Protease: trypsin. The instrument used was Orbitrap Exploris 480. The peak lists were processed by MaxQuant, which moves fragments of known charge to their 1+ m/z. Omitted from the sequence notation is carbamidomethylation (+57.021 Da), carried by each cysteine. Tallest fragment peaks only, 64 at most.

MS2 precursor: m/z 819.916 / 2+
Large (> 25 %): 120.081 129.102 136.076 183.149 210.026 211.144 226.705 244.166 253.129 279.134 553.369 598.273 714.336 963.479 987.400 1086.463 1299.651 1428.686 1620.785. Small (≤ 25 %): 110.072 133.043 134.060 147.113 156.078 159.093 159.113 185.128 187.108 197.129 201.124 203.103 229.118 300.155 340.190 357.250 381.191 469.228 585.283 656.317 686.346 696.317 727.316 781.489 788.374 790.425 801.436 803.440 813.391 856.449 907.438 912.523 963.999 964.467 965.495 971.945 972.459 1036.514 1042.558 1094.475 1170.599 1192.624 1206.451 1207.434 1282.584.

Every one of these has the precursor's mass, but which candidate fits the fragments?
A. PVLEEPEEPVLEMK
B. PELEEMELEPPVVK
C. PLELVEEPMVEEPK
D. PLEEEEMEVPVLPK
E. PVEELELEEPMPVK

Choice D (PLEEEEMEVPVLPK).

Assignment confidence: 99%
Identified fragments: 244.17 y2, 183.15 a2, 1428.69 y12, 553.37 y5, 211.14 b2, 1299.65 y11, 987.40 b8, 598.27 b5, 1086.46 b9, 129.10 y1-H2O, 357.25 y3, 469.23 b4, 147.11 y1, 781.49 y7, 1282.58 b11, 340.19 b3, 912.52 y8, 1170.60 y10, 727.32 b6